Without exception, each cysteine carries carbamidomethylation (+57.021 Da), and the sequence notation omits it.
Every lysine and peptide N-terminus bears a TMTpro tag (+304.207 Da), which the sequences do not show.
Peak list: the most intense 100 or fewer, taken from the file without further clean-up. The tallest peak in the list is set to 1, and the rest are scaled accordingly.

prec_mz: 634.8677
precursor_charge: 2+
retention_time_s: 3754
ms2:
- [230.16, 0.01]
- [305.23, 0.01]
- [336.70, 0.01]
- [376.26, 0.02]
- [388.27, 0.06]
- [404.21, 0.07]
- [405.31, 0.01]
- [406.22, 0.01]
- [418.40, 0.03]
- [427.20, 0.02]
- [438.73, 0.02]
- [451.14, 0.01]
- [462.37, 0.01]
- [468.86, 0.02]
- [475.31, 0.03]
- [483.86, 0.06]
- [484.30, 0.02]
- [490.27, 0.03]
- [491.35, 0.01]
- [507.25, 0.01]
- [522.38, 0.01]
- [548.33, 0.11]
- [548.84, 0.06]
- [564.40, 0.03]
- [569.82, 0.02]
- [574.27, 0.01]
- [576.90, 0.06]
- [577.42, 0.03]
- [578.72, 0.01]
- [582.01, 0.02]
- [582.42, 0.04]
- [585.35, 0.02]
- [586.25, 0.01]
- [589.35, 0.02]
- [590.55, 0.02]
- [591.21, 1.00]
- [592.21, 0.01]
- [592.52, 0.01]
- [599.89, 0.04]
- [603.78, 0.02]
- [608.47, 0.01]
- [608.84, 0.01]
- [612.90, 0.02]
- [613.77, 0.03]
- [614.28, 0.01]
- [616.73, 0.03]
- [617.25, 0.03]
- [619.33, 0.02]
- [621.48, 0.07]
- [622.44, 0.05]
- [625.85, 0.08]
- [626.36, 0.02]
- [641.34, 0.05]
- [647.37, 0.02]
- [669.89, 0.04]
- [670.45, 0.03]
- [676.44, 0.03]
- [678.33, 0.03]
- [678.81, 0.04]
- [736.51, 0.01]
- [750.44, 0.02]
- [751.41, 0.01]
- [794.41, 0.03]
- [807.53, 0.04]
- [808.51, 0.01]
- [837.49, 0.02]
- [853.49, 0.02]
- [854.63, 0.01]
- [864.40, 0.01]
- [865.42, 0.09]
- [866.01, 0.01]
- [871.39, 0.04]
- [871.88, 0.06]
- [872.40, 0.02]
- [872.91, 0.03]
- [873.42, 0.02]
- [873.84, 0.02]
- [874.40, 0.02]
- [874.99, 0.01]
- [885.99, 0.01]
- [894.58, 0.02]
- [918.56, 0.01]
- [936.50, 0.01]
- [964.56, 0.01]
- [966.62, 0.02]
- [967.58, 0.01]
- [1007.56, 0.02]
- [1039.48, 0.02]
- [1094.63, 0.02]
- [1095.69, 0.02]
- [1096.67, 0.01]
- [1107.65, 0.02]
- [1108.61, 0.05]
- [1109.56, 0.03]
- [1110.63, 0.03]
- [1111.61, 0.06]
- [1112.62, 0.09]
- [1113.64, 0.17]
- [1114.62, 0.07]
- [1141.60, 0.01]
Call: VAFGGTGLSR
Conf.: 90%
Modifications: only the fixed ones; Monoisotopic mass: 1267.7209 Da; Error: -0.1 ppm; Intensity explained: 10%; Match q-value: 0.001; Protein: FAD-binding FR-type domain-containing protein (KY5_1690, A0A291Q598); Taxon: Streptomyces formicae; Neutral mass: 1267.721 Da; Order not fixed by the main ion series: G4-T6, G7-R10
What each peak is:
y7	647.37
y8	794.41
y9	865.42
b1	404.21
b2	475.31
b6	837.49
a1	376.26
precursor-H2O++	625.85
b1 isotope	405.31

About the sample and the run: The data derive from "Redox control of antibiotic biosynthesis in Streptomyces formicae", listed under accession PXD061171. Species: Streptomyces formicae. The sample: material: whole-cell biomass; medium: SFM agar; time: 5 days growth. Proteolysis was carried out with trypsin. Acquisition details: instrument Orbitrap Eclipse, fragmentation CID. Low-resolution MS/MS; allow 0.5 m/z on fragment masses.